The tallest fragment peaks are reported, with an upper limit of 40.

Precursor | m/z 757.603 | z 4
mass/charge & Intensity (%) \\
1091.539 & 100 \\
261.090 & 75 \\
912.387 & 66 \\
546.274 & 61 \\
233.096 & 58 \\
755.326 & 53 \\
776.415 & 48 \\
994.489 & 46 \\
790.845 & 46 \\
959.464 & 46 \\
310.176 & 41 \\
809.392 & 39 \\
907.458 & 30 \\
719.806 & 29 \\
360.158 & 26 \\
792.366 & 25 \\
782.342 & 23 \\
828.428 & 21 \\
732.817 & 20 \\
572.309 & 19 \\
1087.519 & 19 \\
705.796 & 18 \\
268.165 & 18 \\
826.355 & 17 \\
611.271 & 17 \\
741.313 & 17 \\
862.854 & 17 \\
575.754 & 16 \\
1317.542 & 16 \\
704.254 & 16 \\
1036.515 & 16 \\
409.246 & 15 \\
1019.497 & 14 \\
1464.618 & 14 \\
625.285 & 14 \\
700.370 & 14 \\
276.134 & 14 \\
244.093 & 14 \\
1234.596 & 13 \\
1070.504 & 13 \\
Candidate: unidentified

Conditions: The study's record names Caenorhabditis elegans and Homo sapiens. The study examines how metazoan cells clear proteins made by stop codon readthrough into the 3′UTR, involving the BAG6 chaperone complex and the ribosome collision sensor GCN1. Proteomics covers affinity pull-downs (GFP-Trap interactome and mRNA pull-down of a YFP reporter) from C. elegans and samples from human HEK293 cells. Peptides were generated by digestion with trypsin. How were the spectra acquired? On Q Exactive HF, using HCD.